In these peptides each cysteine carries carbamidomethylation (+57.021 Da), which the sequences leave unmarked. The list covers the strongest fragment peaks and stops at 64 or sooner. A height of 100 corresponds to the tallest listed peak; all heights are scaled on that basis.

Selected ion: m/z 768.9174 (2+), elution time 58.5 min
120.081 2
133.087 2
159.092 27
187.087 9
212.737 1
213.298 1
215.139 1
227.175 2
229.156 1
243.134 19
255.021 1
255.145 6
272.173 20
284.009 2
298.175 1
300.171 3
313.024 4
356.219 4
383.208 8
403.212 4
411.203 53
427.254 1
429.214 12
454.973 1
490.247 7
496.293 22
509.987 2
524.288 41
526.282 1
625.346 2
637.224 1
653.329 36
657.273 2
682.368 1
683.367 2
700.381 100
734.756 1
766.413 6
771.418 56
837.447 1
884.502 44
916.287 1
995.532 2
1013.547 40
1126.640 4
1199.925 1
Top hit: (pyro)-QLWIELAPLSMPR (99%)
PTMs: cyclisation to pyroglutamate on the N-terminus | Chemical formula: C72H113N17O18S | Monoisotopic mass: 1535.8170 Da | Measured neutral mass: 1535.820 Da | Residues the ladder does not order: Q1-W3, P8-L9, P12-R13
Peaks accounted for:
  272.173 y2+
  403.212 y3+
  490.247 y4+
  700.381 y6+
  771.418 y7+
  884.502 y8+
  1013.547 y9+
  1126.640 y10+
  411.203 b3+
  524.288 b4+
  653.329 b5+
  766.413 b6+
  837.447 b7+
  255.145 y2-NH3+
  682.368 y6-H2O+
  995.532 y9-H2O+
  383.208 a3+
  496.293 a4+
  215.139 IE-CO internal
  243.134 IE internal
  298.175 PLS internal
  300.171 LW internal
  356.219 IEL internal
  427.254 IELA internal
  429.214 WIE internal
  159.092 imm W

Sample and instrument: Source species: Homo sapiens. Enzymatic digestion was performed using trypsin. MS/MS fragmentation: HCD.